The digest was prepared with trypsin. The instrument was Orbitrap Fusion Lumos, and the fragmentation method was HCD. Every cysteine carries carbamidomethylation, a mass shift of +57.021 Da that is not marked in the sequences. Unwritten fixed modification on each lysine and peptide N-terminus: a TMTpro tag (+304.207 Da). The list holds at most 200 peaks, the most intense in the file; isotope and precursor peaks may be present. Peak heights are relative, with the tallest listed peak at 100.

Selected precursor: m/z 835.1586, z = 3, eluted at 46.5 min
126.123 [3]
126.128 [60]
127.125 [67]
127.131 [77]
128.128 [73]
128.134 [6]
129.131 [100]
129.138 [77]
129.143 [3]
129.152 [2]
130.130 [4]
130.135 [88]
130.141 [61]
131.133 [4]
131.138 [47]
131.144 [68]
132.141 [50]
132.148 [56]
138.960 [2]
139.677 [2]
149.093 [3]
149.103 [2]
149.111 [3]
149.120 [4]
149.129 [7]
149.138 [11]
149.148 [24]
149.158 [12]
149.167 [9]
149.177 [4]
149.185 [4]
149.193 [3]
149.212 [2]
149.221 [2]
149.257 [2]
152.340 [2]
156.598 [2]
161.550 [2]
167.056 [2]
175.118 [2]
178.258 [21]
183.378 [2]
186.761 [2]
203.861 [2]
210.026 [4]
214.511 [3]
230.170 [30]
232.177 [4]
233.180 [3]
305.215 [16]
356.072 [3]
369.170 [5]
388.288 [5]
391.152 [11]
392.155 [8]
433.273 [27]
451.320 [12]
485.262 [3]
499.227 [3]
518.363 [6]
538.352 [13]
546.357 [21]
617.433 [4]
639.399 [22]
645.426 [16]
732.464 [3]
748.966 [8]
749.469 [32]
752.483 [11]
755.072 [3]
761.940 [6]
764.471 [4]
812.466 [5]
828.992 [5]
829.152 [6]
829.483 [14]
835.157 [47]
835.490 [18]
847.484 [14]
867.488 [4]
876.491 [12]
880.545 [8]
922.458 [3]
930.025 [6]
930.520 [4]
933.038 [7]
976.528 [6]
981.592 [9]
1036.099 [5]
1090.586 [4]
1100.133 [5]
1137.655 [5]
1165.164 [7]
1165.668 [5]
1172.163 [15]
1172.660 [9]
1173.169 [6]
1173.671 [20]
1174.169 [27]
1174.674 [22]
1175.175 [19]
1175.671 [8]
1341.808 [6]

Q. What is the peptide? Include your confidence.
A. QLVSDENKTQLTSK (confidence 99%)

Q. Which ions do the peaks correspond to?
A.
- 126.123: tag reporter
- 126.128: tag reporter
- 127.125: tag reporter
- 127.131: tag reporter
- 128.128: tag reporter
- 128.134: tag reporter
- 129.131: tag reporter
- 129.138: tag reporter
- 129.143: tag reporter
- 130.130: tag reporter
- 130.135: tag reporter
- 130.141: tag reporter
- 131.133: tag reporter
- 131.138: tag reporter
- 131.144: tag reporter
- 132.141: tag reporter
- 132.148: tag reporter
- 305.215: whole tag
- 433.273: b1
- 451.320: y1
- 518.363: a2
- 538.352: y2
- 546.357: b2
- 617.433: a3
- 639.399: y3
- 645.426: b3
- 732.464: b4
- 752.483: y4
- 761.940: b8 2+
- 764.471: y8 2+
- 812.466: b9 2+
- 828.992: y9 2+
- 829.152: p-H2O 3+
- 829.483: p-NH3 3+
- 835.157: p 3+
- 835.490: p 3+ iso1
- 847.484: b5
- 867.488: b10-H2O 2+
- 876.491: b10 2+
- 880.545: y5
- 930.025: y11 2+
- 930.520: y11 2+ iso1
- 933.038: b11 2+
- 976.528: b6
- 981.592: y6
- 1036.099: y13 2+

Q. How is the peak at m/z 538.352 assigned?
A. m/z: 538.352 | Ion: y2 | Description: the last 2 residues (SK), charge 1+

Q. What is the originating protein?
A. Large ribosomal subunit protein uL3m (Mrpl3, Q99N95), residues 63 to 76.